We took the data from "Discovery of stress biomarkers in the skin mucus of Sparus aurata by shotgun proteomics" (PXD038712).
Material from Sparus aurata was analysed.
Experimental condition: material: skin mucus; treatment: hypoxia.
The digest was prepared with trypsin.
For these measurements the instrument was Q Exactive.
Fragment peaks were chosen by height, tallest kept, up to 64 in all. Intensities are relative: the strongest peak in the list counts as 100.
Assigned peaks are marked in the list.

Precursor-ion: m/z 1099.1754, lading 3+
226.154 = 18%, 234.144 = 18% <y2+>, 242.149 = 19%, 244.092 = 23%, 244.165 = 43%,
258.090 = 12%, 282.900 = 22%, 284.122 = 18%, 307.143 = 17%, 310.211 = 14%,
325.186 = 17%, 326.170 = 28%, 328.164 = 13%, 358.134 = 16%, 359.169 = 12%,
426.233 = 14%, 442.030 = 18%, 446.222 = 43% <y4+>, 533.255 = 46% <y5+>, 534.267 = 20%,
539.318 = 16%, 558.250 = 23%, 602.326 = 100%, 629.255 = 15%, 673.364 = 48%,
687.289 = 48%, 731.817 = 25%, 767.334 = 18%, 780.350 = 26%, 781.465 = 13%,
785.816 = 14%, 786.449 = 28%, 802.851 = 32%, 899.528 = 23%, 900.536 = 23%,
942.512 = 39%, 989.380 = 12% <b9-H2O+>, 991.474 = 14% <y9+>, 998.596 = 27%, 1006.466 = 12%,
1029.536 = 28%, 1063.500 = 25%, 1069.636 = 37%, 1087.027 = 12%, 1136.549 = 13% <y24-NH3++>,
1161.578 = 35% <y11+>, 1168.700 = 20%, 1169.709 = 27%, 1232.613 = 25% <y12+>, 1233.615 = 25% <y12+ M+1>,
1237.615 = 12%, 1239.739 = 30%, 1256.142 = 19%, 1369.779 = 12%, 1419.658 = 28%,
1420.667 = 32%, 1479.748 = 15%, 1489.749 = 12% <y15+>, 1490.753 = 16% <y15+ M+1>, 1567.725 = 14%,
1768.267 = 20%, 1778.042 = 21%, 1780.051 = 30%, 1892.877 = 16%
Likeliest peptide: C[Carbamidomethyl]QGPNTFDSPSTVAAAMAGSLAGIMDVLSPDSK
ID confidence: 90%
Elemental formula: C138H223N37O50S3; Theoretical neutral mass: 3294.5207 Da; Explained intensity: 17%; Cleavages seen: 7 of 32; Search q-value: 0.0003; Order not fixed by the main ion series: C1-A18, G19-L21, G23-I24, M25-L28, P30-D31, S32-K33